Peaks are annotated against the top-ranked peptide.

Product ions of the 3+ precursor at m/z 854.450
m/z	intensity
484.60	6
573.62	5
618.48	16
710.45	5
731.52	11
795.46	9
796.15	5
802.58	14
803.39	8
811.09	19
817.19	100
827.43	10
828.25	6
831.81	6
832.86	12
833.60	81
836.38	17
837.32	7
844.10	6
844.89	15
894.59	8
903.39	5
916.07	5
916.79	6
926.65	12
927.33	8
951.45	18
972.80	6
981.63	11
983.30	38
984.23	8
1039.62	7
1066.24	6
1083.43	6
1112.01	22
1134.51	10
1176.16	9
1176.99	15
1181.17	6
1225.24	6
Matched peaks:
484.60 → b5
618.48 → y5
710.45 → b7
731.52 → y6
802.58 → y14^2
817.19 → y22^3
844.10 → y15-H2O^2
916.07 → b17^2
926.65 → y16^2
972.80 → b18^2
981.63 → y8
983.30 → y17^2
1039.62 → y18^2
1083.43 → y19^2
1112.01 → y20^2
1176.16 → y21^2
What it could be:
* IPEGSIIM[+15.9949]TPVQVAQHLLGEQER (0.99)
PTMs: oxidation on M8; Chemical formula: C111H185N31O36S; Monoisotopic mass: 2560.3319 Da; Intensity explained: 48%; Bond coverage: 11 of 22; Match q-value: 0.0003; Species: Trypanosoma brucei; Measured neutral mass: 2560.328 Da; Residues the ladder does not order: M8-T9, P10-Q15, H16-L17, G19-R23

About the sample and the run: Sample source (organism): Trypanosoma brucei. Tandem affinity purification of TAP-ERBP1 (IgG sepharose, TEV cleavage, calmodulin column, EGTA elution) from bloodstream-form T. brucei; co-purifying proteins analysed by LC-MS on an LTQ Orbitrap; label-free quantification. enzyme=trypsin. Instrument: LTQ Orbitrap; fragmentation: CID. Fragment tolerance: 0.5 m/z.